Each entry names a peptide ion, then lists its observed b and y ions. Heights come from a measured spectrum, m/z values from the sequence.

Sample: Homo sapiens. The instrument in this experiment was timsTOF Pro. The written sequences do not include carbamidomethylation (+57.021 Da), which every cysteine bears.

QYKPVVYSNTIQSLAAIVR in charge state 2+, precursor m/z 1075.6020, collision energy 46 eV
420.224 <100> "b3"
529.346 <81> "y5"
387.271 <69> "y3"
458.309 <67> "y4"
274.187 <65> "y2"
878.477 <63> "b7"
715.414 <62> "b6"
729.462 <59> "y7"
1272.727 <57> "y12"
292.129 <54> "b2"
1435.790 <54> "y13"
642.430 <52> "y6"
1071.652 <52> "y10"
857.520 <38> "y8"
517.277 <34> "b4"
1185.695 <30> "y11"
965.509 <26> "b8"
616.345 <24> "b5"
1079.552 <24> "b9"
1180.600 <12> "b10"
970.604 <11> "y9"
1534.859 <11> "y14"

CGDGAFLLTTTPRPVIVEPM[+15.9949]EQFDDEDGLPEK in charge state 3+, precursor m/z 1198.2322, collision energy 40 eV
1380.158 <100> "y24^2"
833.351 <98> "y14^2"
373.208 <89> "y3"
1228.586 <79> "y21^2"
1329.634 <76> "y23^2"
1151.066 <75> "b21^2"
964.501 <69> "b18^2"
1215.096 <65> "b22^2"
834.381 <59> "b8"
1288.630 <52> "b23^2"
1137.525 <48> "b11"
461.145 <46> "b5"
935.429 <44> "b9"
1436.700 <42> "y25^2"
1421.607 <38> "y12"
787.383 <33> "y7"
543.314 <32> "y5"
1292.564 <32> "y11"
608.213 <31> "b6"
721.297 <29> "b7"
1566.776 <27> "y27^2"

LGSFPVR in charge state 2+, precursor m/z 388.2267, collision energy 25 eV
662.362 <100> "y6"
274.187 <92> "y2"
405.213 <81> "b4"
371.240 <74> "y3"
605.341 <47> "y5"
518.309 <25> "y4"

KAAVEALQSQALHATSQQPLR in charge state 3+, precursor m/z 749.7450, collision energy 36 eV
519.278 <100> "y9^2"
718.884 <75> "y13^2"
370.245 <73> "b4"
549.301 <52> "b11^2"
939.495 <50> "y17^2"
605.843 <47> "b12^2"
709.891 <47> "b14^2"
874.974 <47> "y16^2"
406.237 <46> "b8^2"
499.287 <45> "b5"
839.455 <44> "y15^2"
513.783 <43> "b10^2"
1150.633 <40> "y10"
931.990 <39> "b18^2"
900.490 <38> "y8"
980.516 <38> "b19^2"
575.820 <36> "y10^2"
1037.549 <36> "y9"
271.176 <35> "b3"
611.339 <35> "y11^2"
1060.066 <34> "y20^2"
1436.760 <34> "y13"
760.415 <33> "b15^2"
674.373 <32> "b13^2"
829.453 <32> "y7"
385.256 <30> "y3"
728.405 <30> "y6"
1097.595 <27> "b11"
1024.548 <25> "y19^2"
570.325 <24> "b6"
989.029 <23> "y18^2"
1349.728 <23> "y12"
1564.819 <23> "y14"
898.499 <18> "b9"
683.409 <15> "b7"
782.913 <15> "y14^2"
1221.670 <13> "y11"
415.230 <13> "y7^2"
1210.679 <13> "b12"
675.368 <8> "y12^2"
811.467 <6> "b8"

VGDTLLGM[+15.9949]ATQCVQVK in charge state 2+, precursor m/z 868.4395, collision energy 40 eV
246.181 <100> "y2"
486.256 <97> "b5"
473.308 <81> "y4"
933.482 <81> "y8"
761.397 <75> "y6"
373.172 <67> "b4"
656.361 <62> "b7"
862.445 <62> "y7"
1362.639 <57> "b13"
1103.540 <56> "b11"
1137.539 <51> "y10"
374.240 <48> "y3"
1080.518 <42> "y9"
1250.623 <38> "y11"
599.340 <33> "b6"
803.397 <30> "b8"
633.339 <29> "y5"

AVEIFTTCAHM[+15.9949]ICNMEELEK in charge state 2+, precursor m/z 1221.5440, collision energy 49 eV
661.356 <100> "b6"
647.325 <73> "y5"
300.155 <70> "b3"
413.239 <58> "b4"
1390.649 <53> "b12"
389.239 <51> "y3"
993.471 <51> "b9"
518.282 <42> "y4"
1165.523 <27> "y9"
892.408 <22> "y7"
1130.530 <20> "b10"
1312.558 <19> "y10"
560.308 <10> "b5"

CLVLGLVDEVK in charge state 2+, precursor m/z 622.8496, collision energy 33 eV
274.122 <100> "b2"
373.190 <51> "b3"
589.319 <45> "y5"
971.577 <40> "y9"
375.224 <39> "y3"
759.425 <37> "y7"
702.403 <31> "y6"
490.251 <23> "y4"
999.518 <22> "b9"
872.509 <15> "y8"
246.181 <8> "y2"

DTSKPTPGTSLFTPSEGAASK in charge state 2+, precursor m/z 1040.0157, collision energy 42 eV
630.309 <100> "b6"
649.315 <89> "y7"
1647.822 <77> "y17"
1295.648 <66> "y13"
994.484 <63> "y10"
1550.770 <46> "y16"
746.368 <34> "y8"
1333.663 <32> "b13"

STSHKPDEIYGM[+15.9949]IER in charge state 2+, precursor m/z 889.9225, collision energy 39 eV
413.178 <100> "b4"
564.281 <78> "y4"
304.162 <77> "y2"
995.479 <61> "b9"
784.366 <59> "y6"
882.395 <54> "b8"
897.450 <52> "y7"
541.273 <44> "b5"
753.353 <33> "b7"
1238.572 <11> "y10"

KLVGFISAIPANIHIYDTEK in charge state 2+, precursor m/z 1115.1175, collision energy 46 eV
492.230 <100> "y4"
929.582 <79> "b9"
658.429 <69> "b6"
341.255 <60> "b3"
905.436 <50> "y7"
398.276 <47> "b4"
655.293 <46> "y5"
768.377 <45> "y6"
816.498 <43> "b8"
545.345 <33> "b5"
1300.653 <31> "y11"
377.203 <27> "y3"
745.461 <27> "b7"
1018.520 <24> "y8"

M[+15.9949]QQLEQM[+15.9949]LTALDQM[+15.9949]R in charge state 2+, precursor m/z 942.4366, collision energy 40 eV
565.240 <100> "y4"
404.160 <79> "b3"
678.324 <74> "y5"
1110.528 <69> "y9"
850.409 <59> "y7"
322.154 <53> "y2"
749.361 <52> "y6"
963.493 <52> "y8"
646.286 <48> "b5"
517.244 <43> "b4"
1034.464 <37> "b8"
1135.512 <28> "b9"
450.213 <25> "y3"
921.380 <9> "b7"
1238.587 <9> "y10"
1367.629 <9> "y11"

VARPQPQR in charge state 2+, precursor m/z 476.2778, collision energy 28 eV
552.325 <100> "b5"
327.214 <68> "b3"
625.342 <52> "y5"
400.230 <42> "y3"
528.289 <32> "y4"
649.378 <25> "b6"
777.437 <20> "b7"
781.443 <8> "y6"
424.267 <7> "b4"

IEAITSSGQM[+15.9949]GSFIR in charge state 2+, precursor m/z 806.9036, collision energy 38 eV
314.171 <100> "b3"
579.325 <85> "y5"
522.303 <68> "y4"
427.255 <58> "b4"
998.472 <58> "y9"
1085.504 <48> "y10"
911.440 <44> "y8"
243.134 <40> "b2"
615.335 <36> "b6"
528.303 <33> "b5"
435.271 <28> "y3"
702.367 <25> "b7"
759.388 <18> "b8"
887.447 <16> "b9"
1186.552 <14> "y11"
1370.673 <13> "y13"
726.360 <7> "y6"
1034.482 <7> "b10"
1091.504 <6> "b11"

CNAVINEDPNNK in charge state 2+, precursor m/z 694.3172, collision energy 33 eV
672.313 <100> "b6"
943.448 <68> "y8"
1113.553 <54> "y10"
445.186 <41> "b4"
830.364 <36> "y7"
558.270 <32> "b5"
587.278 <19> "y5"
346.118 <17> "b3"
1042.516 <9> "y9"